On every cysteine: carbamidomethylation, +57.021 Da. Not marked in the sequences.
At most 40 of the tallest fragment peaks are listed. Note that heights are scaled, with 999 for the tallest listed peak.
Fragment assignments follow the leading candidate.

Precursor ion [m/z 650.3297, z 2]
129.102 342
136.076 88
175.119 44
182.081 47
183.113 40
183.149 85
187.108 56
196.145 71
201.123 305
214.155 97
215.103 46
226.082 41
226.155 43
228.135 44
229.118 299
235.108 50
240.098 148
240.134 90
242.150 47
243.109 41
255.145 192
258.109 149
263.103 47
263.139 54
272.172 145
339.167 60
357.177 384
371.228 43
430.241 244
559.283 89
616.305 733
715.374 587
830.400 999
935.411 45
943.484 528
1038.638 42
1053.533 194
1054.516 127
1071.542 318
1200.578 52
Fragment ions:
- y8, 830.40
- y6, 616.31
- y7, 715.37
- y9, 943.48
- b3, 357.18
- y10, 1071.54
- a2, 201.12
- b2, 229.12
- y4, 430.24
- y10-H2O, 1053.53
- y2-NH3, 255.15
- int(EQ), 258.11
- int(EQ-H2O), 240.10
- y2, 272.17
- y10-NH3, 1054.52
- int(QI-CO), 214.16
- y5, 559.28
- b3-H2O, 339.17
- int(DV-CO), 187.11
- y11, 1200.58
- int(QI), 242.15
- int(DV), 215.10
- y1, 175.12
Sequence: VEQIDVGESAPR
Estimated confidence: 0.99
Modified residues: none
Mass error: -1.4 ppm
Matched intensity: 83%
Backbone bonds with an ion: 10 of 11
Source protein: Methionine--tRNA ligase, cytoplasmic (mars-1, Q20970)
Residues: 781-792
Precursor neutral mass: 1298.645 Da
Cleavage: one end was not made by the enzyme

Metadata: The origin of the sample is Caenorhabditis elegans. The sample: strain: syp-4::ha(ie29); gfp::cosa-1(meIs8); genotype: HA-tagged SYP-4, GFP-tagged COSA-1; material: meiotic nuclei from germline; time: young adult (48 hours after L1); medium: peptone-enriched nematode growth medium with E. coli OP50; treatment: bait: anti-HA antibody (SYP-4::HA); extract: anti-HA immunoprecipitation, in-gel digestion. Proteins were proteolysed with chymotrypsin.